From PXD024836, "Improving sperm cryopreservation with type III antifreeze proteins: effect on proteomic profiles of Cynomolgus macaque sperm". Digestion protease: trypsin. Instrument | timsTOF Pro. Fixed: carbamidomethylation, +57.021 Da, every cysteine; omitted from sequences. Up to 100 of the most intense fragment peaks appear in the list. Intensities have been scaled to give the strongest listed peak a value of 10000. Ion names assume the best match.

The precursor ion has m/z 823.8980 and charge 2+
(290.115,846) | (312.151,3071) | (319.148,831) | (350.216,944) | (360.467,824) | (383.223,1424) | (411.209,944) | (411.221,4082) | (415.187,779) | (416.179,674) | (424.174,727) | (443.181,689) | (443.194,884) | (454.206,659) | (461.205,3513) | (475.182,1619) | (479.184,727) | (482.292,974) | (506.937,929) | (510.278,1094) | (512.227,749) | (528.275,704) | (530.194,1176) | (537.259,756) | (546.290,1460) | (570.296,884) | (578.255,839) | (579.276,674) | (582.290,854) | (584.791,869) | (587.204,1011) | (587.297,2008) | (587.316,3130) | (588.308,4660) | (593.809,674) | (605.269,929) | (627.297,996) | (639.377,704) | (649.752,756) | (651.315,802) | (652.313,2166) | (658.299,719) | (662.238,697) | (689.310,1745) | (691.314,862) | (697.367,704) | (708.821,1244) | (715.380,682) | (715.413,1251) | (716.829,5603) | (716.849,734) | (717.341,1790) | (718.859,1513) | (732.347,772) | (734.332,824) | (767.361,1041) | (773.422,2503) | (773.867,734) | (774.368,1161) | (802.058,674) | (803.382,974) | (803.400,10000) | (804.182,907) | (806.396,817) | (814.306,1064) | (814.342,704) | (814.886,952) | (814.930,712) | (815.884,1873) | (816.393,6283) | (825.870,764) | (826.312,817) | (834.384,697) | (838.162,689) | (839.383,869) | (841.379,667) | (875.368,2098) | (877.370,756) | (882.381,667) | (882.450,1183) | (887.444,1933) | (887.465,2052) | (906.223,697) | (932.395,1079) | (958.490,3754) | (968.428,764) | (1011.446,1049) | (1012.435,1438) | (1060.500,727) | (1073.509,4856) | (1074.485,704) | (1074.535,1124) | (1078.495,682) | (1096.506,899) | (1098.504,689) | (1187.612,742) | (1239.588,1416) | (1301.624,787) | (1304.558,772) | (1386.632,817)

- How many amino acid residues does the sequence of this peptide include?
  It has 15 residues.

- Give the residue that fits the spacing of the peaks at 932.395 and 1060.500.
  Observed difference: 128.105. Matching residue: lysine (K). Residue mass: 128.095.

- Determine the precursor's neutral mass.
  Neutral mass = 2 × (m/z − 1.00728) = 1645.781 Da.

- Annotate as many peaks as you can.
  587.316: y5+, 715.413: y6+ +K, 887.465: y8+ +DG, 958.490: y9+ +A, 1073.509: y10+ +D, 537.259: y10++, 593.809: y11++ +I, 1301.624: y12+ +D, 651.315: y12++, 716.849: y13++ +M, 461.205: b4+, 689.310: b6+ +ID, 875.368: b8+ +AD, 932.395: b9+ +G, 1060.500: b10+ +K, 579.276: b11++ +P, 1386.632: b13+ +QT, 570.296: y5-NH3+, 584.791: y11-H2O++, 443.194: b4-H2O+, 814.886: precursor-H2O++, 475.182: internal MDID

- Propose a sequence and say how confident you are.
  TIMDIDADGKPQTNK (confident, 99%)

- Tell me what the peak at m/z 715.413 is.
  The peak at m/z 715.413 comes from y6+, that is, the last 6 residues (KPQTNK), charge 1+.

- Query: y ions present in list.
  y5, y6, y8, y9, y10, y11, y12 and y13.